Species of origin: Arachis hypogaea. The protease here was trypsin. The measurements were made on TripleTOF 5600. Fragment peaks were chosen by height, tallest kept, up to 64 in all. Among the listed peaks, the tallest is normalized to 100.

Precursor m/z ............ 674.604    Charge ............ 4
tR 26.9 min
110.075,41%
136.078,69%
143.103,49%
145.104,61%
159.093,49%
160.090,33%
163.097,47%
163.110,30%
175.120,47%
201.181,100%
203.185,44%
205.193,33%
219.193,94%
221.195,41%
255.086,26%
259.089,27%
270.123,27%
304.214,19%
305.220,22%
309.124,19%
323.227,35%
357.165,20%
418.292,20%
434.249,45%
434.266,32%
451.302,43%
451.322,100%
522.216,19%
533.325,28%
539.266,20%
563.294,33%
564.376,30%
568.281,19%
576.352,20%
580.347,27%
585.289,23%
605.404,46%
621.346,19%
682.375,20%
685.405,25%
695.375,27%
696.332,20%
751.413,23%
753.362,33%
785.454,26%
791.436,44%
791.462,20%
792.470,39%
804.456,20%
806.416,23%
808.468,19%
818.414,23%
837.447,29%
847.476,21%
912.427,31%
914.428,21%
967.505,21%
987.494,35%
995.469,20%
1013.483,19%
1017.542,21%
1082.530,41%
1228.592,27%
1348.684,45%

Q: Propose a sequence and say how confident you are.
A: [iTRAQ8plex]-EEFSDTLAEK[iTRAQ8plex]EDEIK[iTRAQ8plex]
Posterior probability: 99%

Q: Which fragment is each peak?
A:
m/z 434.249: b1
m/z 451.322: y1
m/z 563.294: b2
m/z 682.375: a3
m/z 685.405: y6 2+
m/z 785.454: y8 2+
m/z 791.436: y4-NH3
m/z 808.468: y4
m/z 912.427: b5
m/z 995.469: b6-H2O
m/z 1013.483: b6

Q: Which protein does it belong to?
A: GB1/RHD3-type G domain-containing protein (Ahy_A03g011504, A0A445DQX3), residues 684 to 698 (not unique: other genes encoding it, 1).

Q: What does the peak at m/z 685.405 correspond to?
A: m/z 685.405 is y6 2+: the last 6 residues (KEDEIK), charge 2+.

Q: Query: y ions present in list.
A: y1, y4, y6 and y8.

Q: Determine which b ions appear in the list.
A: b1, b2, b5 and b6.